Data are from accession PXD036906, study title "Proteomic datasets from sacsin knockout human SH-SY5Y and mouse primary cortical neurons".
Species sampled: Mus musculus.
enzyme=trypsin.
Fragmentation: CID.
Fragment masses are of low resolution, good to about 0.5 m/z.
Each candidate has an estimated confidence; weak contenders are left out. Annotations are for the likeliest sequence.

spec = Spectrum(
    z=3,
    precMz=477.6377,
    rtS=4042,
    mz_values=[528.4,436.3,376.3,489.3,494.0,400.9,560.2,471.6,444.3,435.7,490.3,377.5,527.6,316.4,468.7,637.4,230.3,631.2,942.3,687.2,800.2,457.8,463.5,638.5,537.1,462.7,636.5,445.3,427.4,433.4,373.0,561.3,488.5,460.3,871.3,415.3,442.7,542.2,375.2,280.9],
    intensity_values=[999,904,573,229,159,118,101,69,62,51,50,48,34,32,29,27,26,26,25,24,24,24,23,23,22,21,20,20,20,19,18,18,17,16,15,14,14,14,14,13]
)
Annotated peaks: 376.3 [y1 +K[TMT6plex]], 489.3 [y2 +L], 560.2 [y3 +A], 631.2 [y4 +A], 316.4 [y4++], 494.0 [y7++ +EIL], 687.2 [b4], 800.2 [b5 +L], 400.9 [b5++], 871.3 [b6 +A], 436.3 [b6++], 942.3 [b7 +A], 528.4 [b8++ +L], 462.7 [b7-H2O++], 377.5 [y1 isotope], 490.3 [y2 isotope], 561.3 [y3 isotope]
Rank 1: [TMT6plex]-NTEILAALK[TMT6plex]
Assignment confidence: 99%
Alternative assignments: none found
PTMs: a TMT 6/10/11-plex tag on the N-terminus and a TMT 6/10/11-plex tag on K9
Chemical formula: C59[13C]8H117N13[15N]2O18
Precursor neutral mass: 1429.891 Da